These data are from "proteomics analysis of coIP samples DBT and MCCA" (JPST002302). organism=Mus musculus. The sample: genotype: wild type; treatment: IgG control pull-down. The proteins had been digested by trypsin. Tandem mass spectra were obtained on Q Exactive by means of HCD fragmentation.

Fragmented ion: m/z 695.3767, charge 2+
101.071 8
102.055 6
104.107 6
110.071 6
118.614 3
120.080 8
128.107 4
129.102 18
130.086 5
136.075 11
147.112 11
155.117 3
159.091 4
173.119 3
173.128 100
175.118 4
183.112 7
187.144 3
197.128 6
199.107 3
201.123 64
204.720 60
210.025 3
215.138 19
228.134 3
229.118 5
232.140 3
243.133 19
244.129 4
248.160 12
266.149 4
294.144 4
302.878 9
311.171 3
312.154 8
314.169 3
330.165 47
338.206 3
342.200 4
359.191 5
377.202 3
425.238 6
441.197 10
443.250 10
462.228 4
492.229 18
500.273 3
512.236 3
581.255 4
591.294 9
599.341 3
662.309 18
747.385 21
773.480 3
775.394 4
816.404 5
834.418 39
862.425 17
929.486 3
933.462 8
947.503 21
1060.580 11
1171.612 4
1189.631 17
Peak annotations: 147.11 y1 +K; 248.16 y2 +T; 377.20 y3 +Q(+0.98); 492.23 y4 +D; 591.29 y5 +V; 747.39 y7 +GV; 834.42 y8 +S; 947.50 y9 +L; 1060.58 y10 +L; 1189.63 y11 +E; 201.12 b2 +TV; 330.17 b3 +E; 443.25 b4 +L; 129.10 y1-H2O; 130.09 y1-NH3; 359.19 y3-H2O; 816.40 y8-H2O; 929.49 y9-H2O; 1171.61 y11-H2O; 183.11 b2-H2O; 312.15 b3-H2O; 425.24 b4-H2O; 173.13 a2; 215.14 internal EL-CO; 229.12 internal VE; 243.13 internal EL; 244.13 internal SGV; 314.17 internal VVD; 342.20 internal VEL; 102.06 imm(E)
Interpretation: TVELLSGVVDQ(+0.98)TK
Estimated confidence: near certain
Other contenders: none in contention
PTMs: deamidation on Q11; Molecular formula: C60H104N14O23; Share of listed intensity explained: 68%; Bonds covered: 10 of 12; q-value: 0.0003; Organism: Mus musculus